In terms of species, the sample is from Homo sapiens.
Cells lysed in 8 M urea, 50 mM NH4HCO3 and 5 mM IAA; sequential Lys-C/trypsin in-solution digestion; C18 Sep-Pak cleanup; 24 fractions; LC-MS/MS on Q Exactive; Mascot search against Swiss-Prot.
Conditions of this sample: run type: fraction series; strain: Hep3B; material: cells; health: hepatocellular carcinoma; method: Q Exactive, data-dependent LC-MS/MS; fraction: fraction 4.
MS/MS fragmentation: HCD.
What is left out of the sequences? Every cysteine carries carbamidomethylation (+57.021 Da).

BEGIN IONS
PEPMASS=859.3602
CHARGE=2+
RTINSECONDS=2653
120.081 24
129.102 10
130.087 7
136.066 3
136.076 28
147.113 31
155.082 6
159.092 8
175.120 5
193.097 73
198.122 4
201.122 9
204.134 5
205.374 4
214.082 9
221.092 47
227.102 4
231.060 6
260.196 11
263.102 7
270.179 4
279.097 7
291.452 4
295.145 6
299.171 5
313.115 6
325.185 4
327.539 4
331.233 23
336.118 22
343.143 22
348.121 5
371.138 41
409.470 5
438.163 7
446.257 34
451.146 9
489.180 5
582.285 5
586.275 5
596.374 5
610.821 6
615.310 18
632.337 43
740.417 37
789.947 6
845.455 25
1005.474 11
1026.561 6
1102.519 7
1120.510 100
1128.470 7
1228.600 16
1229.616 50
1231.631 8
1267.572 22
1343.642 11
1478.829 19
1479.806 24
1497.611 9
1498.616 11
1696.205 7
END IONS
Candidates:
1. GYDDFN(deam)CNVWDALK (99%)
Elemental formula: C76H104N18O26S | Calculated monoisotopic mass: 1716.7090 Da | Error: -1.8 ppm | Intensity explained: 61% | Bond coverage: 11 of 13 | Source protein: Guanine nucleotide-binding protein G(I)/G(S)/G(T) subunit beta-1 (GNB1, P62873) | Position in protein: 288-301 | Neutral mass: 1716.706 Da
Matched peaks: 1120.51 (y9+), 193.10 (a2+), 221.09 (b2+), 632.34 (y5+), 446.26 (y4+), 147.11 (y1+), 136.08 (Imm-Y), 845.46 (y7+), 120.08 (Imm-F), 331.23 (y3+), 1267.57 (y10+), 336.12 (b3+), 615.31 (y5-NH3+), 260.20 (y2+), 1498.62 (y12+ isotope), 1005.47 (y8+), 129.10 (y1-H2O+), 451.15 (b4+), 1497.61 (y12+), 159.09 (Imm-W), 130.09 (y1-NH3+), 1102.52 (y9-H2O+), 279.10 (YD internal), 263.10 (DF internal), 231.06 (DD internal)